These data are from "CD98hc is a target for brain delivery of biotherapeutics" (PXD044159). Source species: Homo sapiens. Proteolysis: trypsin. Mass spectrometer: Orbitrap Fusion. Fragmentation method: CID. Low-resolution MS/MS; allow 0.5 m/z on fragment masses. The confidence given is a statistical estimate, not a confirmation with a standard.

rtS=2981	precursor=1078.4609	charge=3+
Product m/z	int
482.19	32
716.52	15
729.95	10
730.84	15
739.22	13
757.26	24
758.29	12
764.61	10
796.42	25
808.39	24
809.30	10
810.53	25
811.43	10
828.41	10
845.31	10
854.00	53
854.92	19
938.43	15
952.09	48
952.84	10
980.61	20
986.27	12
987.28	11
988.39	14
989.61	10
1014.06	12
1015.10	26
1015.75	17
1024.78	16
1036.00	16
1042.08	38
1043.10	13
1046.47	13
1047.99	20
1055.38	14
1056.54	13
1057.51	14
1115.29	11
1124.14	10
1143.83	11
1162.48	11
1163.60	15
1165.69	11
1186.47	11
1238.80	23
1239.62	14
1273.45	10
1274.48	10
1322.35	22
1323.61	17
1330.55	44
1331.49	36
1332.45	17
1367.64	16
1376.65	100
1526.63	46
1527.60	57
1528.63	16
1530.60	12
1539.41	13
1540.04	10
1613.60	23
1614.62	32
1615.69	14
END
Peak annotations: {"482.19": "y4", "757.26": "y6", "986.27": "y8", "1186.47": "y10", "1273.45": "y11", "1330.55": "y12", "1526.63": "y14", "1613.60": "y15", "1036.00": "y18(2+)", "828.41": "b6", "988.39": "b7", "1162.48": "b9", "854.00": "b13(2+)", "952.09": "b15(2+)", "980.61": "b16(2+)", "1124.14": "b19(2+)", "739.22": "y6-H2O", "1055.38": "y9-H2O", "1057.51": "b8-H2O", "1015.10": "b17-H2O(2+)", "1165.69": "b20-H2O(2+)", "1238.80": "b21(2+) or y22(2+)", "758.29": "y6+i", "1274.48": "y11+i", "1331.49": "y12+i"}
Putative IDs:
* (tmt)-LGNNEAC(cam)SSC(cam)HC(cam)SPVGSLSTQC(cam)DSYGR as its M+1 isotope (40%)
* (tmt)-LGN(deam)NEAC(cam)SSC(cam)HC(cam)SPVGSLSTQC(cam)DSYGR (20%)
* (tmt)-LGNN(deam)EAC(cam)SSC(cam)HC(cam)SPVGSLSTQC(cam)DSYGR (15%)
Measured neutral mass: 3232.361 Da (M+1 peak)